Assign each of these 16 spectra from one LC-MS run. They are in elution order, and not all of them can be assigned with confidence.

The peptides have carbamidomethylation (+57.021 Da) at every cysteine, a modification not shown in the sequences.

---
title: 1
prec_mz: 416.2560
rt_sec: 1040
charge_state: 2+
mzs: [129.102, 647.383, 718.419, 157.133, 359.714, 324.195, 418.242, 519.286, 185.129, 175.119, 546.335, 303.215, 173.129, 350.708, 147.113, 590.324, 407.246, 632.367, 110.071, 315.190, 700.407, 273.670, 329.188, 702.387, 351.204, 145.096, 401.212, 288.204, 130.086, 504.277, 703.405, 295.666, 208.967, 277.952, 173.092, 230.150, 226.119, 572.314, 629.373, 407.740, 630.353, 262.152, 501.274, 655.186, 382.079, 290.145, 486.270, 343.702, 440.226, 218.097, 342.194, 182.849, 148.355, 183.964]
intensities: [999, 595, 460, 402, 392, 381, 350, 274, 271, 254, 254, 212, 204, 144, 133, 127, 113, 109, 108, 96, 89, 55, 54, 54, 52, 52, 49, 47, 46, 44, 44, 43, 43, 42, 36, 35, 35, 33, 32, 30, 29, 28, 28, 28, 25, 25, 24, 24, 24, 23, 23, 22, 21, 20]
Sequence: IATKDRK
Reliability: near certain, 99%
Formula: C35H66N12O11; Cleavages seen: 6 of 6; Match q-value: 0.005; Source protein: Trifunctional enzyme subunit alpha, mitochondrial (HADHA, P40939); Precursor neutral mass: 830.497 Da; Order taken from the database: none
Identified fragments:
y1-H2O: 129.102
y1-NH3: 130.086
int. AT-CO: 145.096
y1: 147.113
a2: 157.133
int. AT: 173.092
b2: 185.129
int. TK: 230.150
y4++: 273.670
y2: 303.215
y5-H2O++: 315.190
y5++: 324.195
y6-H2O++: 350.708
y6-NH3++: 351.204
y6++: 359.714
y3-NH3: 401.212
parent-H2O++: 407.246
parent-NH3++: 407.740
y3: 418.242
int. TKDR: 501.274
y4: 546.335
y5-H2O: 629.373
y5-NH3: 630.353
y5: 647.383
y6-H2O: 700.407
y6: 718.419

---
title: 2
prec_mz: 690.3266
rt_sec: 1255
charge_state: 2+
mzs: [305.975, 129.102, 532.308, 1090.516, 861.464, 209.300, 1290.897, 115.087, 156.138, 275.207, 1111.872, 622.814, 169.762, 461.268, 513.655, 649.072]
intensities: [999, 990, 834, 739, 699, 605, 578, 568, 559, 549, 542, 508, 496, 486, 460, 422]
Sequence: AAM[Oxidation]DNSEIAGEKK
Reliability: very likely, 90%
Formula: C55H94N16O23S; Cleavages seen: 5 of 12; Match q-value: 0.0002; Source protein: MICOS complex subunit MIC60 (IMMT, Q16891); Precursor neutral mass: 1378.639 Da; Order taken from the database: A1-M3, D4-N5, S6-I8, G10-E11
Identified fragments:
a2: 115.087
y1-H2O: 129.102
y2: 275.207
y4: 461.268
y5: 532.308
y8: 861.464
y10: 1090.516

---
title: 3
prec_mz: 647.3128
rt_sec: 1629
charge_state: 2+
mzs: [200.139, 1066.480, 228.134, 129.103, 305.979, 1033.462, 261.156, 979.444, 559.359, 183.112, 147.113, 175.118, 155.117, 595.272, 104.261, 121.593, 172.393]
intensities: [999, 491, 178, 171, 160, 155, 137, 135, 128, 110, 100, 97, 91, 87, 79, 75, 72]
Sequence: NISFGRDQDNK
Reliability: very likely, 90%
Formula: C53H84N18O20; Cleavages seen: 4 of 10; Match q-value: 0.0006; Source protein: Catenin delta-1 (CTNND1, O60716); Precursor neutral mass: 1292.611 Da; Order taken from the database: N1-I2, F4-D9
Identified fragments:
y1-H2O: 129.103
y1: 147.113
a2: 200.139
b2: 228.134
y2: 261.156
y8: 979.444
b9: 1033.462
y9: 1066.480

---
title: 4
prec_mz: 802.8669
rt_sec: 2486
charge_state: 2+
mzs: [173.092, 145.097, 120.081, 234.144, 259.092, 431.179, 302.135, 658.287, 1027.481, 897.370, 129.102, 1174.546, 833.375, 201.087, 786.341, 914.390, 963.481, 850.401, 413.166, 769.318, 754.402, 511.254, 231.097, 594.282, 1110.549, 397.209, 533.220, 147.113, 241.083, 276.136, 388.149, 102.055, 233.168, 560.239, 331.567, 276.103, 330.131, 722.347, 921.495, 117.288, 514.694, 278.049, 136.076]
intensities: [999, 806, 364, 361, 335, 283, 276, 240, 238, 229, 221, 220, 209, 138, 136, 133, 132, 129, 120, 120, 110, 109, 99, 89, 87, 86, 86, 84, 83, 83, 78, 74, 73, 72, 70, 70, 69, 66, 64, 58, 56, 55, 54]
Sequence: TAEEFLQQM[Oxidation]NYSK
Reliability: near certain, 99%
Formula: C69H105N17O25S; Cleavages seen: 11 of 12; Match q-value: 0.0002; Source protein: Scinderin (SCIN, Q9Y6U3); Precursor neutral mass: 1603.719 Da; Order taken from the database: T1-A2
Identified fragments:
imm(E): 102.055
imm(F): 120.081
y1-H2O: 129.102
imm(Y): 136.076
a2: 145.097
y1: 147.113
b2: 173.092
int. AE: 201.087
int. EE-CO: 231.097
y2: 234.144
int. EE-H2O: 241.083
int. EE: 259.092
int. QM[Oxidation]: 276.103
b3: 302.135
int. AEE: 330.131
y3: 397.209
b4-H2O: 413.166
b4: 431.179
y4: 511.254
b5-H2O: 560.239
y5: 658.287
y6-CH4SO: 722.347
y6-NH3: 769.318
y6: 786.341
y7-CH4SO: 850.401
y7-NH3: 897.370
y7: 914.390
y8: 1027.481
y9-CH4SO: 1110.549
y9: 1174.546

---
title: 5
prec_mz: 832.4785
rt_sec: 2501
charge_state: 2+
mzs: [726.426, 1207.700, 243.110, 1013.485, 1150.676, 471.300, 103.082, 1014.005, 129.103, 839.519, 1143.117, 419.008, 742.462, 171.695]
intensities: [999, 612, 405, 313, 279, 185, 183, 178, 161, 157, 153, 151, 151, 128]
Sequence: GQGLTGPTLLPGTPARK
Reliability: very likely, 90%
Formula: C73H126N22O22; Cleavages seen: 6 of 16; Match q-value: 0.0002; Source protein: Peroxisomal bifunctional enzyme (EHHADH, Q08426); Precursor neutral mass: 1662.942 Da; Order taken from the database: G1-G3, L4-T5, P7-L9, P11-T13, P14-K17
Identified fragments:
y1-H2O: 129.103
b3: 243.110
y4: 471.300
y7: 726.426
y8: 839.519
y11: 1150.676
y12: 1207.700

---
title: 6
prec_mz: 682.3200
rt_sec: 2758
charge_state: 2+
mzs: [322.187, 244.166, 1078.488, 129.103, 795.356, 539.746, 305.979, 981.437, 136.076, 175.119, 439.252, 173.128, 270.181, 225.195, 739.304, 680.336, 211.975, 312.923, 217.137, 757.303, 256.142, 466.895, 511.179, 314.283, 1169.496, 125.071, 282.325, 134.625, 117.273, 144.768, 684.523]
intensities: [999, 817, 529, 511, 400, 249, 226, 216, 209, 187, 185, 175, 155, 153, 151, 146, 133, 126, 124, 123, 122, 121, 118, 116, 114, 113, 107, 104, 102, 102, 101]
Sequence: GDIPWDDKDFR
Reliability: near certain, 99%
Formula: C61H86N16O20; Cleavages seen: 6 of 10; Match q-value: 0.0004; Source protein: Mitochondrial inner membrane m-AAA protease component AFG3L2 (AFG3L2, Q9Y4W6); Precursor neutral mass: 1362.625 Da; Order taken from the database: G1-I3, D7-D9
Identified fragments:
y1: 175.119
y2: 322.187
y8++: 539.746
y5: 680.336
y6: 795.356
y7: 981.437
y8: 1078.488

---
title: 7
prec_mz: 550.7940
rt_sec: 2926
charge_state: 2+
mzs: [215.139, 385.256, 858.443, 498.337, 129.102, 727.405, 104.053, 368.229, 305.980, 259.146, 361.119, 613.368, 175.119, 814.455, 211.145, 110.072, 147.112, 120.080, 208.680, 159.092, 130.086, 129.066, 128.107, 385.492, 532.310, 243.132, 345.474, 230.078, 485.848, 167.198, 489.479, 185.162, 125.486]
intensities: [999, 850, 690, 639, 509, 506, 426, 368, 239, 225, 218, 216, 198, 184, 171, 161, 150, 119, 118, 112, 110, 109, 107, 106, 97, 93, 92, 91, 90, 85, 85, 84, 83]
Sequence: EIMNDIPIR
Reliability: near certain, 99%
Formula: C47H81N13O15S; Cleavages seen: 6 of 8; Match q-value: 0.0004; Source protein: mRNA (2'-O-methyladenosine-N(6)-)-methyltransferase (PCIF1, Q9H4Z3); Precursor neutral mass: 1099.573 Da; Order taken from the database: E1-I2, P7-I8
Identified fragments:
imm(M): 104.053
y1: 175.119
int. IP: 211.145
a2: 215.139
int. ND: 230.078
b2: 243.132
int. MND: 361.119
y3-NH3: 368.229
y3: 385.256
y4: 498.337
y5: 613.368
y6: 727.405
y7: 858.443

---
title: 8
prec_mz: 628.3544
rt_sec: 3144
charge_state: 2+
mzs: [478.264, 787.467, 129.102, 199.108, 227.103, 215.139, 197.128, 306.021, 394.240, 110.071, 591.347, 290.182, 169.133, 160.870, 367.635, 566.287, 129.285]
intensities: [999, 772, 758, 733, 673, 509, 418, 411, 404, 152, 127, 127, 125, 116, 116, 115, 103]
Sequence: ELPEPVIPYAK
Reliability: very likely, 90%
Formula: C60H94N12O17; Cleavages seen: 4 of 10; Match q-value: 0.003; Source protein: Rho GTPase-activating protein 24 (ARHGAP24, Q8N264); Precursor neutral mass: 1254.694 Da; Order taken from the database: E1-E4, P8-K11
Identified fragments:
y1-H2O: 129.102
int. PV-CO: 169.133
int. PV: 197.128
int. PE-CO: 199.108
a2: 215.139
int. PE: 227.103
y7++: 394.240
y4: 478.264
b5: 566.287
y5: 591.347
y7: 787.467

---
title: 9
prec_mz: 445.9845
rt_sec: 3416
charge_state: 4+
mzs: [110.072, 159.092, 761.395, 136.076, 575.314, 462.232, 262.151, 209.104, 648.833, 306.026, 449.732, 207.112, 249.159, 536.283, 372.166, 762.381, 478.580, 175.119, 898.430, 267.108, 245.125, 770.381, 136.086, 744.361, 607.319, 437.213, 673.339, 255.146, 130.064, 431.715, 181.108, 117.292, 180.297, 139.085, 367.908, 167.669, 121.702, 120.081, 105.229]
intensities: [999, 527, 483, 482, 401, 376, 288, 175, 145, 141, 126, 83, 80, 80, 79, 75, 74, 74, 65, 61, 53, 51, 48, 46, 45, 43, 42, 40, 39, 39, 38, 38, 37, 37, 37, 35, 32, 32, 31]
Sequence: LYAHEVVAHWIAESR
Reliability: near certain, 99%
Formula: C82H121N23O22; Cleavages seen: 8 of 14; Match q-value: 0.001; Source protein: Acyl-CoA dehydrogenase family member 11 (ACAD11, Q709F0); Precursor neutral mass: 1779.909 Da; Order taken from the database: L1-A3, E5-A8, A12-E13
Identified fragments:
imm(H): 110.072
imm(Y): 136.076
imm(W): 159.092
y1: 175.119
int. AH-CO: 181.108
int. AH: 209.104
y2-NH3: 245.125
a2: 249.159
y2: 262.151
int. HE: 267.108
int. YAH: 372.166
int. AHEV: 437.213
y7++: 449.732
y4: 462.232
y12+++: 478.580
y5: 575.314
y11++: 648.833
y6-NH3: 744.361
y6: 761.395

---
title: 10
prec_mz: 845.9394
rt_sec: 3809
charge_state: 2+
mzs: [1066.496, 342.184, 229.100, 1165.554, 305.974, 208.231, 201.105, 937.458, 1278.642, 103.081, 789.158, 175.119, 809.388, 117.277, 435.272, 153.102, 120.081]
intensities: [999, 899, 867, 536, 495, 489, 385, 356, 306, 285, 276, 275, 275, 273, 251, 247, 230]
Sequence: LAPMLVEQCVDFIR
Reliability: near certain, 99%
Formula: C75H123N19O21S2; Cleavages seen: 7 of 13; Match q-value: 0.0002; Source protein: Rho GTPase-activating protein 24 (ARHGAP24, Q8N264); Precursor neutral mass: 1689.864 Da; Order taken from the database: L1-M4, C9-D11, F12-I13
Identified fragments:
imm(F): 120.081
y1: 175.119
int. PM-CO: 201.105
int. PM: 229.100
int. PML: 342.184
y3: 435.272
y6: 809.388
y7: 937.458
y8: 1066.496
y9: 1165.554
y10: 1278.642

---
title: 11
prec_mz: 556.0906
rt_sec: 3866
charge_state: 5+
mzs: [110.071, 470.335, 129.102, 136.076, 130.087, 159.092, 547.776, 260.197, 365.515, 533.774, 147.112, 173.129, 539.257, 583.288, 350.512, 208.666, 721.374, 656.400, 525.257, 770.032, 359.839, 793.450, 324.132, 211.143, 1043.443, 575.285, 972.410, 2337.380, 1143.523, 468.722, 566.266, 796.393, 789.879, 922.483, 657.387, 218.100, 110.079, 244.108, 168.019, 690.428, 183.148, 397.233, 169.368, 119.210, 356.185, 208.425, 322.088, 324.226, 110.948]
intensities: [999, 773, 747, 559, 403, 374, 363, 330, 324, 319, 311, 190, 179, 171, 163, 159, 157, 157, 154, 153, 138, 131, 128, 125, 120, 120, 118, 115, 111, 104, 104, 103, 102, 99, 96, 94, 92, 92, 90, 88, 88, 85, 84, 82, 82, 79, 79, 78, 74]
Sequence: KTVAYHEAGHAVAGWYLEHADPLLK
Reliability: very likely, 90%
Formula: C129H190N34O35; Cleavages seen: 10 of 24; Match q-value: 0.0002; Source protein: Mitochondrial inner membrane m-AAA protease component AFG3L2 (AFG3L2, Q9Y4W6); Precursor neutral mass: 2775.417 Da; Order taken from the database: K1-H10, V12-A13, G14-W15, Y16-L17, A20-D21, P22-L23
Identified fragments:
imm(H): 110.071
y1-H2O: 129.102
y1-NH3: 130.087
imm(Y): 136.076
y1: 147.112
imm(W): 159.092
int. PL-CO: 183.148
int. PL: 211.143
int. GW: 244.108
y2: 260.197
int. HAD: 324.132
int. PLL: 324.226
b10+++: 365.515
y7++: 397.233
y4: 470.335
b10-NH3++: 539.257
b10++: 547.776
b11++: 583.288
y6: 656.400
y12++: 721.374
b15++: 789.879
y7: 793.450
y8: 922.483

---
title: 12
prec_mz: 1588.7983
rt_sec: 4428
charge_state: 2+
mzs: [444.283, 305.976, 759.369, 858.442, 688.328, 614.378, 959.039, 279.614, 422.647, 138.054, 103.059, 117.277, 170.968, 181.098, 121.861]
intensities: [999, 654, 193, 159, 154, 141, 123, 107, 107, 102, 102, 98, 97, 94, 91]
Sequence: TAIEAMAAVFGGTQSLHTNSFDEALGLPTVK
Reliability: toss-up, 60%
Not ruled out: something else [toss-up, 40%]
Precursor neutral mass: 3175.582 Da
Identified fragments:
y4: 444.283
y6: 614.378
b7: 688.328
b8: 759.369
b9: 858.442

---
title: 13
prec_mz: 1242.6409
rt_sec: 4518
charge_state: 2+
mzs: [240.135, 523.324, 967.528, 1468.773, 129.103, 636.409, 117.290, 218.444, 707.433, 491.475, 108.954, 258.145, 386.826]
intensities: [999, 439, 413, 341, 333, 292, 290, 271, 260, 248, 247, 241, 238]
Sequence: GSLLGCSIDISSVLDMEAITFKK
Reliability: very likely, 90%
Formula: C108H182N26O36S2; Cleavages seen: 5 of 22; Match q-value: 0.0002; Source protein: Calpain-1 catalytic subunit (CAPN1, P07384); Precursor neutral mass: 2483.267 Da; Order taken from the database: G1-L3, L4-I10, S11-D15, M16-A18, T20-K23
Identified fragments:
y1-H2O: 129.103
b3-H2O: 240.135
b3: 258.145
y4: 523.324
y5: 636.409
y8: 967.528
y13: 1468.773

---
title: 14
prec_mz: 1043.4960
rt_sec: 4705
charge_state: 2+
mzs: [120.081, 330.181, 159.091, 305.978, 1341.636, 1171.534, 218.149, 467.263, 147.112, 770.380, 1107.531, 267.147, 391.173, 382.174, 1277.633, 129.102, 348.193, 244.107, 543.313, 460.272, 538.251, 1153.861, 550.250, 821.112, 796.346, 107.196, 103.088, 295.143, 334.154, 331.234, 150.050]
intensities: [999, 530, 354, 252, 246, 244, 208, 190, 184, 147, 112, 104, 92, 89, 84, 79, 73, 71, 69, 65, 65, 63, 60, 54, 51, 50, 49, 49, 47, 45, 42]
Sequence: LSFFWGIGM[Oxidation]NFYM[Oxidation]EIAK
Reliability: very likely, 90%
Formula: C100H140N20O25S2; Cleavages seen: 6 of 16; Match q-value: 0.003; Source protein: Methylmalonyl-CoA mutase, mitochondrial (MMUT, P22033); Precursor neutral mass: 2084.977 Da; Order taken from the database: L1-F3, F4-F11, Y12-M13
Identified fragments:
imm(F): 120.081
y1-H2O: 129.102
y1: 147.112
imm(W): 159.091
y2: 218.149
int. WG: 244.107
int. FF-CO: 267.147
int. FF: 295.143
b3-H2O: 330.181
y3: 331.234
int. FW: 334.154
b3: 348.193
int. SFF: 382.174
int. FWG: 391.173
y4: 460.272
y5-CH4SO: 543.313
y6: 770.380

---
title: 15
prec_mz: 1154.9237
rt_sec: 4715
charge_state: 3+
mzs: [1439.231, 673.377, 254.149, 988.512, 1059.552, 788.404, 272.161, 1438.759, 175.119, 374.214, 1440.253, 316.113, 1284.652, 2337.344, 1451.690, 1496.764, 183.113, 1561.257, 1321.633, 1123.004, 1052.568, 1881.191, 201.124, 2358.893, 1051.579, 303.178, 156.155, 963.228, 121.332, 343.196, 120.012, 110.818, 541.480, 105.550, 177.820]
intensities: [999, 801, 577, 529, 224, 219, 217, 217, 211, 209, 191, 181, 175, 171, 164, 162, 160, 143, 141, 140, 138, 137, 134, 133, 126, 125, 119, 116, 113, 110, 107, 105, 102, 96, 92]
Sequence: LSAAEDPLVQSLRQELYVEDFASIDWLAQR
Reliability: very likely, 90%
Formula: C155H240N40O50; Cleavages seen: 12 of 29; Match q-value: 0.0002; Source protein: Lanosterol synthase (LSS, P48449); Precursor neutral mass: 3461.749 Da; Order taken from the database: L1-S2, E5-D6, P7-E19, D20-F21, S23-I24, W26-L27
Identified fragments:
y1: 175.119
b2-H2O: 183.113
b2: 201.124
b3-H2O: 254.149
b3: 272.161
y2: 303.178
int. AED: 316.113
b4: 343.196
y3: 374.214
y5: 673.377
y6: 788.404
y8: 988.512
y9: 1059.552
y11: 1321.633
y24++: 1438.759

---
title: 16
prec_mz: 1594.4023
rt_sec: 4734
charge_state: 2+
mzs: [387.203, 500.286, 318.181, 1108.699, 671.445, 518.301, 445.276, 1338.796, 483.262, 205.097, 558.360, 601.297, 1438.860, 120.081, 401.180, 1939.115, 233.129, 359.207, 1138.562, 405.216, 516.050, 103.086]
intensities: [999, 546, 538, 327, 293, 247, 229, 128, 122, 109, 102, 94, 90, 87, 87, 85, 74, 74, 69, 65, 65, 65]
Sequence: GFLISIPYSASIGGTATLTGTAPNLILLGQLK
Reliability: very likely, 90%
Formula: C147H243N35O43; Cleavages seen: 9 of 31; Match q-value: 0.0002; Source protein: Na(+)/dicarboxylate cotransporter 3 (SLC13A3, Q8WWT9); Precursor neutral mass: 3186.790 Da; Order taken from the database: G1-F2, I4-S5, I6-I12, G13-L18, T19-A22, P23-I26, G29-K32
Identified fragments:
imm(F): 120.081
b2: 205.097
b3: 318.181
y4: 445.276
b5-H2O: 500.286
b5: 518.301
y5: 558.360
y6: 671.445
y10: 1108.699
y14: 1438.860
y20: 1939.115

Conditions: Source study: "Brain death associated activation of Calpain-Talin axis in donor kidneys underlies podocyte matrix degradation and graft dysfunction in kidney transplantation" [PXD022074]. This sample is of Homo sapiens origin. Sample conditions: run type: fraction series; material: kidney cortex biopsy, pooled; fraction: gel slice 09. The digestion used trypsin. Acquisition was done on Q Exactive HF.